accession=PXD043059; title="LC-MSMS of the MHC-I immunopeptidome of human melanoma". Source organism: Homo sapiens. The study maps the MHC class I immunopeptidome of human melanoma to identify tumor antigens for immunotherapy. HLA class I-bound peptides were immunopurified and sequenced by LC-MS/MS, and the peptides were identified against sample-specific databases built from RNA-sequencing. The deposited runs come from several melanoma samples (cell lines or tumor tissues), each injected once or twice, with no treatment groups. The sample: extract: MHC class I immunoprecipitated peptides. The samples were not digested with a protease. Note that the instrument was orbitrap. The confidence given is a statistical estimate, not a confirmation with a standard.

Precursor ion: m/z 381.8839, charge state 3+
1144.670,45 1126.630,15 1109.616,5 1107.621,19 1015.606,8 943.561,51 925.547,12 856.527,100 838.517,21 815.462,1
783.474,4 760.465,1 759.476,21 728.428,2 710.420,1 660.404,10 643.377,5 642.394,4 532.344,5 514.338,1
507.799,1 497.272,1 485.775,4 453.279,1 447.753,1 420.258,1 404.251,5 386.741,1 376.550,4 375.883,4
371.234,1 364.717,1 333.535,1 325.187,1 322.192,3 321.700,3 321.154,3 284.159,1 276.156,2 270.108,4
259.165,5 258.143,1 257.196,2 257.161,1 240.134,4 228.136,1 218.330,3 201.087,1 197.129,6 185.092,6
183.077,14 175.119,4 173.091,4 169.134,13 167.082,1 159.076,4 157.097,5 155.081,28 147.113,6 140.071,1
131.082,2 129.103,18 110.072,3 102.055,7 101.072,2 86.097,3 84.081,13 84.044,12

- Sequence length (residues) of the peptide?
  Residue count: 10.

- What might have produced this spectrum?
  1. EASPVQKKEK	0.99

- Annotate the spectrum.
  84.044 is imm. E-H2O, 84.081 is imm. K-NH3, 101.072 is imm. Q, 102.055 is a1, 129.103 is y1-H2O, 131.082 is internal-AS-CO, 147.113 is y1, 157.097 is internal-SP-CO, 159.076 is internal-AS, 167.082 is internal-SP-H2O, 169.134 is internal-PV-CO, 173.091 is a2, 183.077 is b2-H2O, 185.092 is internal-SP, 197.129 is internal-PV, 201.087 is b2, 228.136 is internal-VQ, 257.161 is internal-QK, 257.196 is internal-KK, 258.143 is y2-H2O, 270.108 is b3-H2O, 276.156 is y2, 284.159 is internal-SPV, 321.700 is y5-H2O²⁺, 322.192 is y5-NH3²⁺, 325.187 is internal-PVQ, 371.234 is y6-H2O²⁺, 375.883 is precursor-H2O³⁺, 404.251 is y3, 420.258 is y7-NH3²⁺, 453.279 is internal-PVQK, 507.799 is y9²⁺, 514.338 is y4-H2O, 532.344 is y4, 642.394 is y5-H2O, 643.377 is y5-NH3, 660.404 is y5, 710.420 is internal-PVQKKE, 759.476 is y6, 838.517 is y7-H2O, 856.527 is y7, 925.547 is y8-H2O, 943.561 is y8